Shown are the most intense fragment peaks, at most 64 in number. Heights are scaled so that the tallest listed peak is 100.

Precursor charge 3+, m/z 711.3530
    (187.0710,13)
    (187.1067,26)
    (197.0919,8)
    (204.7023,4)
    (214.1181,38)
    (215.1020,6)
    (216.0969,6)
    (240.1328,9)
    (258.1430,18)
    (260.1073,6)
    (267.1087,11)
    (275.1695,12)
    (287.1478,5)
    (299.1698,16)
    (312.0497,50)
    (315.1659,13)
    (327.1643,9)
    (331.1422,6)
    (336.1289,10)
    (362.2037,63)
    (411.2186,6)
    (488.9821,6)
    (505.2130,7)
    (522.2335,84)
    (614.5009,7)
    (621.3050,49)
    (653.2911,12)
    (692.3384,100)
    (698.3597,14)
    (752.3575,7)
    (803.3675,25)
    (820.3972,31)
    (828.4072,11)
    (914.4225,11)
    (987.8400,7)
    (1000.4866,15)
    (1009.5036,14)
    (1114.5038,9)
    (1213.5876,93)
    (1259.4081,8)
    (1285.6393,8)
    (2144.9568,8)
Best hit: VNTFVHESLADVQAVC[Carbamidomethyl]SQK (0.99)
Molecular formula: C91H146N26O31S | Calculated monoisotopic mass: 2131.0368 Da | Precursor mass error: +0.2 ppm | Cleavages seen: 10 of 18 | Measured neutral mass: 2131.037 Da | Cleavage: one end was not made by the enzyme | Order not shown by the fragments: V1-N2, F4-H6, E7-D11, Q18-K19
Peak assignments: 187.07 is int. AD, 187.11 is int. DV-28, 197.09 is b2-17, 214.12 is b2, 215.10 is int. DV, 216.10 is int. NT, 258.14 is y2-17, 260.11 is int. VC[Carbamidomethyl], 267.11 is int. HE, 275.17 is y2, 299.17 is int. VQA, 315.17 is b3, 331.14 is int. AVC[Carbamidomethyl], 362.20 is y3, 505.21 is y4-17, 522.23 is y4, 621.31 is y5, 692.34 is y6, 698.36 is b6, 803.37 is y7-17, 820.40 is y7, 1009.50 is b9-18, 1213.59 is b11

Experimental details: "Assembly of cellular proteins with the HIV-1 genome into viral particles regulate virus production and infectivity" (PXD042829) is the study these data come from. Origin (species): Homo sapiens. Recorded for this sample: strain: SupT1; material: virion RNA interactome capture eluate (oligo(dT) capture of purified viral particles). The protease used was trypsin. Source instrument: Q Exactive. Multiply charged fragments may be listed at their singly charged m/z, since the data were charge-deconvoluted.